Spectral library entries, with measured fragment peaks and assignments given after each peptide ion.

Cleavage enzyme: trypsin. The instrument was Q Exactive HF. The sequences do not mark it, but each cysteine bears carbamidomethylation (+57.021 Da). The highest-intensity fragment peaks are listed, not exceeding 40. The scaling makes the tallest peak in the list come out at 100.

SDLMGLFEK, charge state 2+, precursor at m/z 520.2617
[
72.081; 8%
84.081; 7% "immonium K-NH3"
86.097; 100% "immonium L/I"
120.081; 21% "immonium F"
129.102; 11% "y1-H2O"
136.076; 11%
147.113; 9% "y1"
157.061; 13%
169.133; 5%
175.071; 10% "a2"
199.180; 3%
201.123; 4%
203.066; 16% "b2"
217.137; 4%
233.165; 2%
240.134; 2%
258.144; 5% "y2-H2O"
270.145; 2%
276.155; 5% "y2"
298.139; 2% "b3-H2O"
299.061; 7%
302.153; 4% "LMG internal"
316.150; 8% "b3"
344.976; 1%
353.182; 2%
423.223; 7% "y3"
447.222; 1% "GLFE internal"
536.305; 1% "y4"
593.329; 17% "y5"
724.369; 12% "y6"
837.453; 5% "y7"
]
Probability correct: 0.99

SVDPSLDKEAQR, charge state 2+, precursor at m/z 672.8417
[
110.072; 3%
114.092; 2%
129.102; 24%
136.076; 3%
147.113; 6%
159.113; 42% "a2"
175.119; 12% "y1"
185.092; 8% "PS internal"
187.108; 25% "b2"
201.123; 3% "SL internal"
222.402; 2%
230.150; 2%
233.464; 2%
282.108; 2% "DPS-H2O internal"
300.119; 2% "DPS internal"
302.135; 12% "b3"
374.214; 7% "y3"
413.204; 2% "b8-NH3²⁺"
430.236; 3% "y7²⁺"
430.739; 5%
463.907; 2%
473.751; 14% "y8²⁺"
503.258; 3% "y4"
509.176; 2%
513.274; 3% "y9-H2O²⁺"
522.278; 100% "y9²⁺"
570.787; 2% "y10-H2O²⁺"
579.792; 18% "y10²⁺"
584.044; 2%
595.142; 2%
631.351; 12% "y5"
657.838; 2%
663.837; 2% "prec-H2O²⁺"
746.374; 14% "y6"
859.462; 6% "y7"
924.230; 2%
946.490; 8% "y8"
1043.545; 16% "y9"
1158.568; 7% "y10"
1175.354; 2%
]
Probability correct: 0.99